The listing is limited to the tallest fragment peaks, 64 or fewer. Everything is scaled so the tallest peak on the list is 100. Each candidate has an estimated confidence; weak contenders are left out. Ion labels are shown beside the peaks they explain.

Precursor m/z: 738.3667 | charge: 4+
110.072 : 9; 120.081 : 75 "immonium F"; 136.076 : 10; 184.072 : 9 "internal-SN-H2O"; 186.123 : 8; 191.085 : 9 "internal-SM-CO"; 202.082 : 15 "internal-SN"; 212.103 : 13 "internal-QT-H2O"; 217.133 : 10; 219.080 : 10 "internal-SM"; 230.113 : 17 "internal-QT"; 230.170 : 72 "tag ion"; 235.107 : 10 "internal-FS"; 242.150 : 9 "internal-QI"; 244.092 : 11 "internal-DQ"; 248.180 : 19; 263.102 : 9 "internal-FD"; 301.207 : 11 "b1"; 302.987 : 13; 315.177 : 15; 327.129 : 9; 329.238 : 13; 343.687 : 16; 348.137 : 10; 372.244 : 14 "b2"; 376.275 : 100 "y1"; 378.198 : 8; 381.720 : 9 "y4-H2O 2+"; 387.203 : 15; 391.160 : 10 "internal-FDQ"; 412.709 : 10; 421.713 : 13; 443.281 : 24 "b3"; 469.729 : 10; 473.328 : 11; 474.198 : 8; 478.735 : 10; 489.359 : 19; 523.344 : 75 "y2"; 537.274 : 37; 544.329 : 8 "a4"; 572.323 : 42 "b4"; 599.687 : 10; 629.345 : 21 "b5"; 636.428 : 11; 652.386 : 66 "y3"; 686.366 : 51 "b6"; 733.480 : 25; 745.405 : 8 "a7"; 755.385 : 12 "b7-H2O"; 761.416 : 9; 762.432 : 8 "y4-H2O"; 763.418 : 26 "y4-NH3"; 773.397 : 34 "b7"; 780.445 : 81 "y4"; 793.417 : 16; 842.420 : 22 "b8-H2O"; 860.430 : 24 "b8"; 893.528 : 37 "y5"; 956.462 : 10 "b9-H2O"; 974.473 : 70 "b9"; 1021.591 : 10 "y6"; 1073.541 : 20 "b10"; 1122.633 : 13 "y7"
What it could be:
  (tmt)-AAAEGGSSNVFSMFDQTQIQEFK(tmt) (high, 99%)
Mods: a TMT 6/10/11-plex tag on the N-terminus and a TMT 6/10/11-plex tag on K23 | Chemical formula: C124[13C]8H202N30[15N]2O42S | Calculated monoisotopic mass: 2949.4584 Da | Precursor error: -7.0 ppm | Explained intensity: 76% | Backbone bonds with an ion: 17 of 22 | Stretches of unproven order: F11-Q16

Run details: Organism of origin: Equus caballus. Sample conditions: strain: Warmblood; material: gluteus medius muscle; mixed groups: myofibrillar myopathy and control horses in one TMT10 set; extract: RIPA buffer protein extract, tryptic peptides. Digestion enzyme: trypsin. Mass spectrometer used: Q Exactive HF.